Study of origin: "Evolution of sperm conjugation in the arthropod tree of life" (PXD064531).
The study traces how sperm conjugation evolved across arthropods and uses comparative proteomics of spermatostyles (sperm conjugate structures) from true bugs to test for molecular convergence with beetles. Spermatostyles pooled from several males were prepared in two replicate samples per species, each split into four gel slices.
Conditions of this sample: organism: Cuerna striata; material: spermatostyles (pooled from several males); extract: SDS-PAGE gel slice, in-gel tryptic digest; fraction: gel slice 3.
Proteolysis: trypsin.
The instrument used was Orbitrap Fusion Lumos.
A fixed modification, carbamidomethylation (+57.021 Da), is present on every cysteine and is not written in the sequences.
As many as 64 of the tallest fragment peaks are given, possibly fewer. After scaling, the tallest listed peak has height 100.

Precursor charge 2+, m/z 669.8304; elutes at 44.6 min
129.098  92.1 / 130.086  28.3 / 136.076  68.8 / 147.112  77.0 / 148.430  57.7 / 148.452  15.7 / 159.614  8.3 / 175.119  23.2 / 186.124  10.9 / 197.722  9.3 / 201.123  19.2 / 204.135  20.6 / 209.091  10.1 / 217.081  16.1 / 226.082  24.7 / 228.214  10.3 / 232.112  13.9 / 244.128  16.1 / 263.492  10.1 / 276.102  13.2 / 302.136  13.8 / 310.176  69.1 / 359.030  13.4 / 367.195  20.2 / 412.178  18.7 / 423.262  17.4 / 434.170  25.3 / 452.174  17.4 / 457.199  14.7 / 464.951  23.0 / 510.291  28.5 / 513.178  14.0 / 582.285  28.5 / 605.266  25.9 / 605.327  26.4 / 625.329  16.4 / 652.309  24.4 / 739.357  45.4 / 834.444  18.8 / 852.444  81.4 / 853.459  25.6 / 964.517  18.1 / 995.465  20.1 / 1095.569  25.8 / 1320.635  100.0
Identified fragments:
130.086,y1-NH3
136.076,imm. Y
147.112,y1
201.123,internal SL
226.082,b2-H2O
244.128,internal DK
310.176,y2
423.262,y3
510.291,y4
582.285,b5-H2O
739.357,y6
834.444,y7-H2O
852.444,y7
1095.569,y9
Best hit: ENDKLNDSLYK [99%]
Modified residues: none
Elemental formula: C57H91N15O22
Calculated mass: 1337.6463 Da
Error: -0.0 ppm
Cleavages seen: 7 of 10
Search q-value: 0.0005
Precursor neutral mass: 1337.646 Da
Stretches of unproven order: E1-N2, D3-K4, N6-D7